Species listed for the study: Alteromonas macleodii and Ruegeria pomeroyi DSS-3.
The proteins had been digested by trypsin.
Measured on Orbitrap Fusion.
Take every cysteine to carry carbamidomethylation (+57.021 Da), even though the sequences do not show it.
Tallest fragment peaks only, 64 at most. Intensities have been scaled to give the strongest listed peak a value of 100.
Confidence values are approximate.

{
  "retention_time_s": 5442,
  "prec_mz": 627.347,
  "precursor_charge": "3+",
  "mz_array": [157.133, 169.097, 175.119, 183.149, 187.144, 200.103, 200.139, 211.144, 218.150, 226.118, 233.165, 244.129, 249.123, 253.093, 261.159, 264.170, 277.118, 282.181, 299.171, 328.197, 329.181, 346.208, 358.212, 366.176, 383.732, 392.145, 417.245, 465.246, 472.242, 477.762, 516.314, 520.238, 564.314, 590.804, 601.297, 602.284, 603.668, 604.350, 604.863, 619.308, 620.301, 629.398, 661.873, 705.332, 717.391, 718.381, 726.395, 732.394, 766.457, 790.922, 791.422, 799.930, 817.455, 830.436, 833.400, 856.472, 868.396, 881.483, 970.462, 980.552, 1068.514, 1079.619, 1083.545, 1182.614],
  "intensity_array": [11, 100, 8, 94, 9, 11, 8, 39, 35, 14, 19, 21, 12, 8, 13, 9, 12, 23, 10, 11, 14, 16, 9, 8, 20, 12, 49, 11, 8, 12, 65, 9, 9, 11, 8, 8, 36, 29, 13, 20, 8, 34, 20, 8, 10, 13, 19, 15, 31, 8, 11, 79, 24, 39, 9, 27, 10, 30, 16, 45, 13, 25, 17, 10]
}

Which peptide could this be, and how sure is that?
APIFEDKVVDHIVAQAK, 99%

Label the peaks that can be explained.
218.15 y2, 346.21 y3, 417.25 y4, 516.31 y5, 629.40 y6, 766.46 y7, 383.73 y7++, 881.48 y8, 980.55 y9, 1079.62 y10, 661.87 y12++, 726.40 y13++, 799.93 y14++, 856.47 y15++, 603.67 y16+++, 169.10 b2, 282.18 b3, 732.39 b13++, 200.14 y2-H2O, 328.20 y3-H2O, 329.18 y3-NH3, 717.39 y13-H2O++, 790.92 y14-H2O++, 791.42 y14-NH3++, 264.17 b3-H2O, 183.15 internal PI-CO, 200.10 internal AQ, 211.14 internal PI, 233.17 internal IF-CO, 244.13 internal DK, 249.12 internal FE-CO, 253.09 internal DH, 261.16 internal IF, 277.12 internal FE, 299.17 internal VAQ, 358.21 internal PIF, 366.18 internal DHI, 392.15 internal FED, 465.25 internal VDHI, 472.24 internal EDKV, 520.24 internal FEDK, 602.28 internal PIFED